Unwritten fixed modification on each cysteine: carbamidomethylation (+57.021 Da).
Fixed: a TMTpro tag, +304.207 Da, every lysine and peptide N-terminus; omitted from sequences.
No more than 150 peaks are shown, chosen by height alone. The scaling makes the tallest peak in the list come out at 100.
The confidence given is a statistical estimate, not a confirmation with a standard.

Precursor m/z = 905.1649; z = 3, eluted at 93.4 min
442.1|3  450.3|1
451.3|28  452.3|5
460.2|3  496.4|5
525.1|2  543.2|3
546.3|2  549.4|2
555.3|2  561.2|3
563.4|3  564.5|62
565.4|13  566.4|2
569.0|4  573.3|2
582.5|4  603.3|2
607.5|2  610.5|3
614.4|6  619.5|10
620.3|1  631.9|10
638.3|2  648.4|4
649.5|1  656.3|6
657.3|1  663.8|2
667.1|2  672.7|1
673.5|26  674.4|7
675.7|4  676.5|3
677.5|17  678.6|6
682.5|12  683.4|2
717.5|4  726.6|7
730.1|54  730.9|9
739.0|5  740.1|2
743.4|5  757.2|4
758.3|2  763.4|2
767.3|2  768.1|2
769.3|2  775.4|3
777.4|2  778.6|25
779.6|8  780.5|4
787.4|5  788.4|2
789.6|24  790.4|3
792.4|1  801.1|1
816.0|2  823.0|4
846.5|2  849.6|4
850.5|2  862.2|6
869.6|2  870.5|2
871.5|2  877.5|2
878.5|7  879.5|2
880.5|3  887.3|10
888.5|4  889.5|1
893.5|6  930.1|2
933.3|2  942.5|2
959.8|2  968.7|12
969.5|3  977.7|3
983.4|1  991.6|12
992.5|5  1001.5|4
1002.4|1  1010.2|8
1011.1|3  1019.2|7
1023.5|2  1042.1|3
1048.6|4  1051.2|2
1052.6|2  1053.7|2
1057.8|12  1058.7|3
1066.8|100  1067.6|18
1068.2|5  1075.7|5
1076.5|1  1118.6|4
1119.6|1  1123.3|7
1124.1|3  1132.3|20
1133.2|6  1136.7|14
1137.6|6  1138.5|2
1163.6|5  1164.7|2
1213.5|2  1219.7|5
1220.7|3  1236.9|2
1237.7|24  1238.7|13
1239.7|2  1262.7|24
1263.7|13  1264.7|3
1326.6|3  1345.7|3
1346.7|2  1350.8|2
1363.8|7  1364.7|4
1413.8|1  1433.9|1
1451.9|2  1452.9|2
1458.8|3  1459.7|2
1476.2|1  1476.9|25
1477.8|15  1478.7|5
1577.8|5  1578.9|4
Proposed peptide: MLVDDIGDVTITN[Deamidated]DGATILK, 0.95
Mods: deamidation on N13 | Elemental formula: C106[13C]14H203N23[15N]4O40S | Monoisotopic mass: 2712.4752 Da | Intensity explained: 68% | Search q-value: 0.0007 | Protein: T-complex protein 1 subunit alpha (TCP1, P17987) | Location: 44-63 | Organism: Homo sapiens
What each peak is:
mz,ion
1066.8,b18-H2O^2+
564.5,y2
730.1,b11-H2O^2+
451.3,y1
673.5,b10-H2O^2+
1476.9,b11
778.6,y4
1262.7,b9
789.6,b12^2+
1237.7,y9
1132.3,b19^2+
677.5,y3
1477.8,b11 M+1
1136.7,y8
565.4,y2 M+1
1263.7,b9 M+1
1238.7,y9 M+1
968.7,b16^2+
682.5,b10^2+
991.6,b6
631.9,b9^2+
619.5,y9^2+
1010.2,b17-H2O^2+
779.6,y4 M+1
1363.8,b10
726.6,y11^2+
878.5,b5
1137.6,y8 M+1
678.6,y3 M+1
1219.7,y9-H2O
1163.6,b8
1577.8,b12
992.5,b6 M+1
452.3,y1 M+1
849.6,y5
1578.9,b12 M+1
1364.7,b10 M+1
648.4,b3
1048.6,b7
1118.6,y8-H2O
1458.8,b11-H2O
1345.7,b10-H2O
1164.7,b8 M+1
879.5,b5 M+1
763.4,b4
1350.8,y10
1459.7,b11-H2O M+1
1346.7,b10-H2O M+1
1119.6,y8-H2O M+1
649.5,b3 M+1

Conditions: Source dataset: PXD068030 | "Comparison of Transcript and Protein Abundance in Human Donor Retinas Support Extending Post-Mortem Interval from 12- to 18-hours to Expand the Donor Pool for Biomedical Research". organism=Homo sapiens. Sample conditions: material: retina (macular punch inferior to fovea); mixed in multiplex: post-mortem interval 12 h and 18 h, 7 donors; fraction: high pH fraction 24% acetonitrile. Digestion enzyme: trypsin. For these measurements the instrument was Orbitrap Eclipse and fragmentation was done by CID. Low-resolution MS/MS; allow 0.5 m/z on fragment masses.